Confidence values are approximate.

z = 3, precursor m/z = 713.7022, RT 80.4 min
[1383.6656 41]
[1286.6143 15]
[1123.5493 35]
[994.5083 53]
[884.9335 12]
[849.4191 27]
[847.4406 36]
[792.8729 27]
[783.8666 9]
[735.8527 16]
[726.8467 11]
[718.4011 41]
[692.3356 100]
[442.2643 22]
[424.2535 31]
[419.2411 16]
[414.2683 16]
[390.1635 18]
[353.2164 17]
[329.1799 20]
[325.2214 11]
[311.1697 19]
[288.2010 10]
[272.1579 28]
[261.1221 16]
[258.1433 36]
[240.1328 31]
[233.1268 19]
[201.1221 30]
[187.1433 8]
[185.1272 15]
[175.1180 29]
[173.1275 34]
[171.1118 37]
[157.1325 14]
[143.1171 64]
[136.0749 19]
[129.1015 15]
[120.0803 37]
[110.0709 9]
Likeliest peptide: GISLALGGSPYEFEGK(+114.04)MLR (99%)
Chemical formula: C95H151N25O29S
Calculated mass: 2138.0830 Da
Mass error: +0.8 ppm
Matched intensity: 92%
Bonds covered: 15 of 18
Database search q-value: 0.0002
Measured neutral mass: 2138.085 Da
Stretches of unproven order: G1-I2, G15-K16
Ion assignments:
120.0803 immonium F
136.0749 immonium Y
143.1171 a2
157.1325 int(LA-CO)
171.1118 b2
173.1275 int(IS-CO)
175.1180 y1
185.1272 int(LA)
201.1221 int(IS)
233.1268 int(PY-CO)
240.1328 b3-H2O
258.1433 b3
261.1221 int(PY)
272.1579 int(SLA)
288.2010 y2
353.2164 b4-H2O
390.1635 int(PYE)
414.2683 a5
419.2411 y3
424.2535 b5-H2O
442.2643 b5
692.3356 y10++
718.4011 y5
726.8467 y11-H2O++
735.8527 y11++
783.8666 y13-H2O++
792.8729 y13++
847.4406 y6
849.4191 y14++
884.9335 y15++
994.5083 y7
1123.5493 y8
1286.6143 y9
1383.6656 y10

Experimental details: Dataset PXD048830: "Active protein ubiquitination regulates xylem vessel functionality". The sample was taken from Arabidopsis thaliana. Conditions of this sample: material: seedling; treatment: dexamethasone (DEX); dose: 10 uM; time: 6 h; medium: Murashige and Skoog medium; extract: ubiquitin remnant (K-ε-GG) peptide immunoprecipitation. Digestion: trypsin. Run on Q Exactive Plus, fragmented with HCD.